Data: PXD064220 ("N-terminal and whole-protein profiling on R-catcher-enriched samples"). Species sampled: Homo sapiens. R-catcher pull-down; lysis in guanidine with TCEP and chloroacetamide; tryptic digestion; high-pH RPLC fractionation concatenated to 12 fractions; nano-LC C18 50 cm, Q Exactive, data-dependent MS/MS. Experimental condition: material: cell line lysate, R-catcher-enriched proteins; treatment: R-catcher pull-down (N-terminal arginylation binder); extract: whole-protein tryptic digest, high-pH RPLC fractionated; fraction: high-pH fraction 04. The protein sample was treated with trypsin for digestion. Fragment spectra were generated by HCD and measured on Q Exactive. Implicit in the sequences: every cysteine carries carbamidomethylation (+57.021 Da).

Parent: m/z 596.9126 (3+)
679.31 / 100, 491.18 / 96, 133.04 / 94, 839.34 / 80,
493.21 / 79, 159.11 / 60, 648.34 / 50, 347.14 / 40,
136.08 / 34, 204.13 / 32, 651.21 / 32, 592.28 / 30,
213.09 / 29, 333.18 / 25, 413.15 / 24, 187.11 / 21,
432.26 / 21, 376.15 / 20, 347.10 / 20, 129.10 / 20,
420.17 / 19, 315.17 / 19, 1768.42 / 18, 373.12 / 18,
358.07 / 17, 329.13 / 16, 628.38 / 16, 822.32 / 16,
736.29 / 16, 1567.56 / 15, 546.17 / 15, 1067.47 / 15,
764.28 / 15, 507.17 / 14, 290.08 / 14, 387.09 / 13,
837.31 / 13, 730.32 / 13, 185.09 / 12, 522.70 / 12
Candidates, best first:
* SVCPDYDLCSVCEGK (99%)
Formula: C72H113N19O28S3; Theoretical neutral mass: 1787.7165 Da; Mass error: -0.3 ppm; Cleavages seen: 9 of 14; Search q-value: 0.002; Source protein: Sequestosome-1 (SQSTM1, Q13501); Position in protein: 143-157; Taxon: Homo sapiens; Observed mass: 1787.716 Da
Matched peaks: 129.10 y1-H2O | 133.04 imm. C(cam) | 136.08 imm. Y | 159.11 a2 | 185.09 PD-CO internal | 187.11 b2 | 204.13 y2 | 213.09 PD internal | 290.08 CE internal | 315.17 y3-H2O | 329.13 b3-H2O | 333.18 y3 | 347.10 CEG internal | 347.14 b3 | 373.12 CPD internal | 376.15 PDY internal | 420.17 y7(2+) | 491.18 PDYD internal | 493.21 y4 | 507.17 CSVC internal | 592.28 y5 | 679.31 y6 | 822.32 y7-NH3 | 837.31 b7 | 839.34 y7